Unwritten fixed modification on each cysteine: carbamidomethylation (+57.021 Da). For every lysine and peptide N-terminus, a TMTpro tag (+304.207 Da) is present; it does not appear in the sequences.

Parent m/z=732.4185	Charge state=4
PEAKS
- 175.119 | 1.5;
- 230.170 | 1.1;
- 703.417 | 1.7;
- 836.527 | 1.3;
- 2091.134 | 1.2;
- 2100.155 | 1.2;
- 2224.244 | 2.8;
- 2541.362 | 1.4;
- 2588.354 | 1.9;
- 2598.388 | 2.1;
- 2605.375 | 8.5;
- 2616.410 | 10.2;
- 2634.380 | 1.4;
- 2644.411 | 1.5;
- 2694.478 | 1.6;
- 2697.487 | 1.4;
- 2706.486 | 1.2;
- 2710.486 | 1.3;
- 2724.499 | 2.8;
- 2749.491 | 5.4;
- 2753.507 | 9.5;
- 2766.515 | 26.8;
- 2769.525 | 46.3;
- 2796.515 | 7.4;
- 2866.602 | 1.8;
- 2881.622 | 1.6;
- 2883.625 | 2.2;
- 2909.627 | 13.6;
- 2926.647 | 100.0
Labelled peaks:
y1 +R: 175.119
y4 +QTK: 836.527
y13: 2224.244
b3 +NQR: 703.417
b12: 2091.134
p: 2926.647
Assignment: NQRPLTEEEKQEQTKR, uncertain, 60%; or another sequence or form, uncertain, 40%

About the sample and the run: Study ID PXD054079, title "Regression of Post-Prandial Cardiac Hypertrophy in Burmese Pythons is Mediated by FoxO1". This one is from Python bivittatus. Recorded for this sample: material: heart ventricle tissue; mixed: pooled feeding timepoints (TMT multiplex). The sample was digested using trypsin. MS used: Q Exactive HF-X. Multiply charged fragments may be listed at their singly charged m/z, since the data were charge-deconvoluted.